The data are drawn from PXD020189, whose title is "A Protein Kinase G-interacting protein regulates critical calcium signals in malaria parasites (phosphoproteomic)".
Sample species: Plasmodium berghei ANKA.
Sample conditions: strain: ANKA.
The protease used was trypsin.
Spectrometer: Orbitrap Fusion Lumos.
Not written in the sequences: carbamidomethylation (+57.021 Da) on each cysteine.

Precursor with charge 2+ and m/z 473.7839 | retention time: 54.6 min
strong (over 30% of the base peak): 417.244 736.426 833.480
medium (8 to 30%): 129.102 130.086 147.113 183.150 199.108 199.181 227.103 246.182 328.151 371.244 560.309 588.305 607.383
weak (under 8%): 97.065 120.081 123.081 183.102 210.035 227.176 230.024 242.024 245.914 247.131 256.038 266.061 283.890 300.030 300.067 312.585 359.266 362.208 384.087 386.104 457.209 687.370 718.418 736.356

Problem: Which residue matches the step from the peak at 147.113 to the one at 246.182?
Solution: The two peaks differ by 99.069; this matches valine (V), residue mass 99.068.

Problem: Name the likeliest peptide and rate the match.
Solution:
* LPETFIVK [very high]

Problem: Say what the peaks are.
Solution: 147.113 y1 +K, 246.182 y2 +V, 359.266 y3 +I, 607.383 y5 +TF, 736.426 y6 +E, 833.480 y7 +P, 417.244 y7^2+, 588.305 b5, 129.102 y1-H2O, 130.086 y1-NH3, 718.418 y6-H2O, 183.150 a2, 560.309 a5, 199.108 PE-CO internal, 227.103 PE internal, 328.151 PET internal, 362.208 TFI internal, 687.370 PETFIV internal, 120.081 immonium F

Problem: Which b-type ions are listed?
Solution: b5.

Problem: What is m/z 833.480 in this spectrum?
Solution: The peak at m/z 833.480 is assigned to y7, which represents the last 7 residues (PETFIVK), charge 1+.

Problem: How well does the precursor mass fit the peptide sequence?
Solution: Expected m/z 473.7840; deviation -0.3 ppm.

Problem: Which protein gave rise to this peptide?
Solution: AP complex subunit beta (PBANKA_1242700, A0A509AQY5), residues 579 to 586.